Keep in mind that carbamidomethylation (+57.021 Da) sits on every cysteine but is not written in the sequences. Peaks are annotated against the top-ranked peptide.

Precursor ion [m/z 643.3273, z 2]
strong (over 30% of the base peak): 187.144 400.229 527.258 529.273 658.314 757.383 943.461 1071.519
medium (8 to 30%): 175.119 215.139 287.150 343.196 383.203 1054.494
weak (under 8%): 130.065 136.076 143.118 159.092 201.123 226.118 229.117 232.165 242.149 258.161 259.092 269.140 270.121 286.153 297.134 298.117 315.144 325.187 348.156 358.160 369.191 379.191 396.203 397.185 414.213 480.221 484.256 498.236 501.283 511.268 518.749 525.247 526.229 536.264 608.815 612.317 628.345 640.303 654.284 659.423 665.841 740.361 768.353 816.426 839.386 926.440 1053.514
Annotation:
| m/z | ion |
|---|---|
| 175.119 | y1 |
| 400.229 | y3 |
| 658.314 | y5 |
| 379.191 | y6(2+) |
| 943.461 | y7 |
| 1071.519 | y8 |
| 536.264 | y8(2+) |
| 215.139 | b2 |
| 343.196 | b3 |
| 529.273 | b4 |
| 628.345 | b5 |
| 757.383 | b6 |
| 286.153 | y2-NH3 |
| 383.203 | y3-NH3 |
| 640.303 | y5-H2O |
| 926.440 | y7-NH3 |
| 1053.514 | y8-H2O |
| 1054.494 | y8-NH3 |
| 527.258 | y8-H2O(2+) |
| 325.187 | b3-H2O |
| 511.268 | b4-H2O |
| 740.361 | b6-NH3 |
| 187.144 | a2 |
| 501.283 | a4 |
| 201.123 | int. VE-CO |
| 226.118 | int. PQ |
| 229.117 | int. VE |
| 242.149 | int. LQ |
| 259.092 | int. EE |
| 287.150 | int. QW-CO |
| 315.144 | int. QW |
| 358.160 | int. VEE |
| 414.213 | int. QWV |
| 159.092 | Imm-W |
Interpretation: TLQWVEEPQR (99%)
Chemical formula: C57H88N16O18 | Mass error: -4.8 ppm | Bond coverage: 7 of 9 | Source protein: C-type lectin domain family 14 member A (CLEC14A, Q86T13) | Location: 127-136 | Species: Homo sapiens | Observed mass: 1284.640 Da

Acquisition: organism=Homo sapiens. The peptide ions were fragmented by HCD.